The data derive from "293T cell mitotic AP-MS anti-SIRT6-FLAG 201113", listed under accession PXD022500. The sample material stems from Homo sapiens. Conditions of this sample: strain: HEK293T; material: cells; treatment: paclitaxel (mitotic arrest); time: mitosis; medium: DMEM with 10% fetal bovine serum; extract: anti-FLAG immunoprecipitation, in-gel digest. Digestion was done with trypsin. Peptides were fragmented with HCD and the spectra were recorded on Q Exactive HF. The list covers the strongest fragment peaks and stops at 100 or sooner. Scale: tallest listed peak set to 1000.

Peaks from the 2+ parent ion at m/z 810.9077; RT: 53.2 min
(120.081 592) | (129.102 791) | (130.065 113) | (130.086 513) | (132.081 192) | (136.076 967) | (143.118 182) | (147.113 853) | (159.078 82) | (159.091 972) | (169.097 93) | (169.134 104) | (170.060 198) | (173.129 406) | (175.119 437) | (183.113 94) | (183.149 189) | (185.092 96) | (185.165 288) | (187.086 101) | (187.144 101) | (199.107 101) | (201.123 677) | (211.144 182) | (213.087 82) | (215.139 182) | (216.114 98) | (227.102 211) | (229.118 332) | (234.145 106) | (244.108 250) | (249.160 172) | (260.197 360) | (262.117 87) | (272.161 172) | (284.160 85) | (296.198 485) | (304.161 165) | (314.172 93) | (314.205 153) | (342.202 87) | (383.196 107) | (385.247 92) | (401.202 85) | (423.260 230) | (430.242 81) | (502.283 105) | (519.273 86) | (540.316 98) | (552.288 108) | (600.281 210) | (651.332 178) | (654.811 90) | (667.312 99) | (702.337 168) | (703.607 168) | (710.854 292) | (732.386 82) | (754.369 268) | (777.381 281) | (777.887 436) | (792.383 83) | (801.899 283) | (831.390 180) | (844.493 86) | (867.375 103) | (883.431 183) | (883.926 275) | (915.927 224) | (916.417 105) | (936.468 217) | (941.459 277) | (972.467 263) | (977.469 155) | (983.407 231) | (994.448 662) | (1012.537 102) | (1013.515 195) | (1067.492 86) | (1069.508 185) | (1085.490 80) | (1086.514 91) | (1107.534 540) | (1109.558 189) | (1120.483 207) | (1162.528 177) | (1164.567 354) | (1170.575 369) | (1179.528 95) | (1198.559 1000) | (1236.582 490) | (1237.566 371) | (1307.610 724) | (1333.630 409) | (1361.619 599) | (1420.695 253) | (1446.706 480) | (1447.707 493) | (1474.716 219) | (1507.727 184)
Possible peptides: {"LSLAEIYEQEYIK, carrying a sodium ion in place of a proton (+21.982 Da) at an undetermined site": "90%"}
From protein: U3 small nucleolar ribonucleoprotein protein MPP10 (MPHOSPH10, O00566) | Residues: 467-479 | Species: Homo sapiens | Measured neutral mass: 1619.801 Da
Ions assigned: y_1-H2O = 129.102; y_1-NH3 = 130.086; Imm-Y = 136.076; y_1 = 147.113; a_2 = 173.129; b_2-H2O = 183.113; b_2 = 201.123; y_2 = 260.197; int(SLA) = 272.161; b_3-H2O = 296.198; int(LAE) = 314.172; b_3 = 314.205; b_4 = 385.247; int(SLAE) = 401.202; y_3 = 423.260; y_11-NH3(2+) = 702.337; y_11(2+) = 710.854; y_12(2+) = 754.369; prec-H2O(2+) = 801.899; y_6 = 831.390; b_8 = 941.459; y_7 = 994.448; b_9 = 1069.508; y_8 = 1107.534; b_10 = 1198.559; y_9 = 1236.582; y_10 = 1307.610; a_11 = 1333.630; b_11 = 1361.619; y_11 = 1420.695; a_12 = 1446.706; a_12 isotope = 1447.707; b_12 = 1474.716; y_12 = 1507.727